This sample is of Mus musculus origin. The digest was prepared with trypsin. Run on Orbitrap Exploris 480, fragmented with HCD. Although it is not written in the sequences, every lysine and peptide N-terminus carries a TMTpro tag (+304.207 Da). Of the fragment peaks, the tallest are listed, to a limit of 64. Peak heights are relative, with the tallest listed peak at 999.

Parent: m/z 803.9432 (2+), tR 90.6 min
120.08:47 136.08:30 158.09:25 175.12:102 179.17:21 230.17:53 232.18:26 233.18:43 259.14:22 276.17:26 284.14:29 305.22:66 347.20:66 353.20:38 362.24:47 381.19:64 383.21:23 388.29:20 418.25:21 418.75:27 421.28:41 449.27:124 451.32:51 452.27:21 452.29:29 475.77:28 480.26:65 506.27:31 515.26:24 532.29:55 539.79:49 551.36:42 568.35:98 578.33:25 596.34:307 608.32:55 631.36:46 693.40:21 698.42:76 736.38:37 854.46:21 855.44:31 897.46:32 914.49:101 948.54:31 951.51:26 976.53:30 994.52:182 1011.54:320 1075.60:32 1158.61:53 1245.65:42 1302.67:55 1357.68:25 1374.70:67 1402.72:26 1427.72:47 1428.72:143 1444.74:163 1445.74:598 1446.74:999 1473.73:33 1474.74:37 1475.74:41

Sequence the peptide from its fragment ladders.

The precursor, m/z 803.9432 with charge state 2+, has neutral mass 1605.872 Da.

y series, reading in from the C-terminus, initial value water plus a proton (19.018):
y1 175.12: +156.10 = R
y2 276.17: +101.05 = T
y4 532.29: +256.12 = tentatively Q + Q
y5 631.36: +99.07 = V
y7 914.49: +283.13 = a gap (could be P + W, in either order)
y8 1011.54: +97.05 = P
y9 1158.61: +147.07 = F
y10 1245.65: +87.04 = S
From the final y ion to the full peptide (MH+): 361.23 = G with the terminal +304.21

b ladder as read from the N-terminus, with a proton (1.007) as the base:
b1 362.24: +361.23 = G with the terminal +304.21
b2 449.27: +87.03 = S
b3 596.34: +147.07 = F
b4 693.40: +97.06 = P
b6 976.53: +283.13 = a gap (could be P + W, in either order)
b7 1075.60: +99.07 = V

Putting the steps together: GSFP[gap 283.13]V[gap 256.12]TR. This is not a full sequence.

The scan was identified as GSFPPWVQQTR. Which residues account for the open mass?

283.13: PW, 283.132 by calculation
256.12: QQ, 256.117 by calculation
The peptide's calculated mass is 1605.859 Da.

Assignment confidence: 99%
Annotated peaks:
imm(F) 120.08
y1-17 158.09
y1 175.12
y2-17 259.14
y2 276.17
whole tag 305.22
b1 362.24
int. PPW 381.19
int. PWV 383.21
a2 421.28
b2 449.27
int. PPWV 480.26
y8^2+ 506.27
y4-17 515.26
y4 532.29
a3 568.35
b3-18 578.33
b3 596.34
int. PPWVQ 608.32
y5 631.36
b4 693.40
int. PPWVQQ 736.38
y7-17 897.46
y7 914.49
a6 948.54
b6 976.53
y8-17 994.52
y8 1011.54
b7 1075.60
y9 1158.61
y10 1245.65